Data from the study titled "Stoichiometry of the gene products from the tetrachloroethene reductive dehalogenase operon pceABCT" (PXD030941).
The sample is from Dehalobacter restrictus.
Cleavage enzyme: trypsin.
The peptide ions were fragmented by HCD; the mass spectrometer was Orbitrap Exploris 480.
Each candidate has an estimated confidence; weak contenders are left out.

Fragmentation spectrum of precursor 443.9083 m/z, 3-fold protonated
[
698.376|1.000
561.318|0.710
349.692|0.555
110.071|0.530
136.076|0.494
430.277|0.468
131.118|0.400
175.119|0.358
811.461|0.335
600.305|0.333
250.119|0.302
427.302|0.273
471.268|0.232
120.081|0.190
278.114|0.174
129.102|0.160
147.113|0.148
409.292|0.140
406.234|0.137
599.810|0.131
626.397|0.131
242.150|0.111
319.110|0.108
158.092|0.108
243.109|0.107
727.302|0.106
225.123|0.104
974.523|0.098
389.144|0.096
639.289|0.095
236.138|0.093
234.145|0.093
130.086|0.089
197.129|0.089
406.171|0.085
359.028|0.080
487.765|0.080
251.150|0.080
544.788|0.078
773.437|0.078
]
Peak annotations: Imm-H (110.07), Imm-Y (136.08), y(1)-NH3+ (158.09), y(1)+ (175.12), b(2)-NH3+ (225.12), b(2)+ (242.15), internal-QN (243.11), internal-NY-CO (250.12), internal-IH (251.15), internal-NY (278.11), y(6)++ (349.69), internal-QNY (406.17), y(7)++ (406.23), y(4)+ (430.28), y(8)++ (487.77), y(9)++ (544.79), y(5)+ (561.32), y(10)-NH3++ (600.31), y(6)+ (698.38), y(7)+ (811.46), y(8)+ (974.52)
Ranked matches:
#1 LQNYIHMGVVR, almost certain, 99%
Calculated monoisotopic mass: 1328.7023 Da
Share of listed intensity explained: 70%
Bonds covered: 7 of 10
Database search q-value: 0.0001
Protein match: Helix-turn-helix domain-containing protein (GQ588_04385, A0A857DGB4)
Residues: 20-30
Neutral mass: 1328.703 Da
Residues the ladder does not order: L1-Q2, G8-V10